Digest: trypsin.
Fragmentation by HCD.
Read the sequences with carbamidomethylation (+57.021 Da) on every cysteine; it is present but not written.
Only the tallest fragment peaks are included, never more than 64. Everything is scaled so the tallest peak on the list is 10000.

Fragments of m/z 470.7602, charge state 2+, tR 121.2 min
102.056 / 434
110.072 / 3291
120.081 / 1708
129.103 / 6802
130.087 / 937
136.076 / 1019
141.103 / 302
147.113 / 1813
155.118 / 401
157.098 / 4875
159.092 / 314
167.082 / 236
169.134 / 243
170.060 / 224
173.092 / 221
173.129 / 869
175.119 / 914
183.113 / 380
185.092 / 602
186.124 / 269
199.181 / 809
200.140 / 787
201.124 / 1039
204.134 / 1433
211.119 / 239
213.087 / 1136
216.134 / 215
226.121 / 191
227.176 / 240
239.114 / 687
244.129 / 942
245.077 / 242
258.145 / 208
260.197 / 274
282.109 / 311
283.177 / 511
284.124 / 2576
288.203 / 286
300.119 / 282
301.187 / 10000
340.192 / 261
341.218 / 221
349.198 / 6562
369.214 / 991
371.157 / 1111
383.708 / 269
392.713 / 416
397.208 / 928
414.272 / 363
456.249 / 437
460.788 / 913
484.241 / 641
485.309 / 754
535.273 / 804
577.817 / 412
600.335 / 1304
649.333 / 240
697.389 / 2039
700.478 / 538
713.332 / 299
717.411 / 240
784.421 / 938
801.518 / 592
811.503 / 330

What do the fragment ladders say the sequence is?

The precursor m/z of 470.7602 at charge 2+ translates to a neutral mass of 939.506 Da.

y-ion ladder, read starting at the C-terminus, from H2O plus a proton (19.018):
y1 147.113: +128.095 = K
y2 204.134: +57.021 = G
y3 301.187: +97.053 = P
y4 414.272: +113.085 = L/I
y5 485.309: +71.037 = A
y6 600.335: +115.026 = D
y7 697.389: +97.054 = P
y8 784.421: +87.032 = S
Between the last y ion and the whole peptide (MH+): 156.09 = a gap consistent with R, or G + V

We read the b series from the N-terminus, starting from a proton (1.007):
b 157.098: +156.091 = a gap consistent with R, or G + V
b 244.129: +87.031 = S

Result: {156.091}SPDALPGK, incomplete where a mass is shown. I and L are not distinguished.

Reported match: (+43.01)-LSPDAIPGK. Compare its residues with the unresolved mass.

(+43.01)-L weighs 156.090, for the gap of 156.091.
The peptide's calculated mass is 939.503 Da.

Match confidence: 99%
Labelled peaks:
  147.113 y(1)
  204.134 y(2)
  301.187 y(3)
  414.272 y(4)
  485.309 y(5)
  600.335 y(6)
  697.389 y(7)
  349.198 y(7)^2+
  784.421 y(8)
  392.713 y(8)^2+
  157.098 b(1)
  244.129 b(2)
  130.087 y(1)-NH3
  186.124 y(2)-H2O
  283.177 y(3)-H2O
  340.192 y(7)-H2O^2+
  383.708 y(8)-H2O^2+
  226.121 b(2)-H2O
  129.103 a(1)
  216.134 a(2)
  167.082 int(SP-H2O)
  185.092 int(SP)
  213.087 int(PD)
  282.109 int(SPD-H2O)
  284.124 int(PDA)
  300.119 int(SPD)
  371.157 int(SPDA)
  397.208 int(PDAI)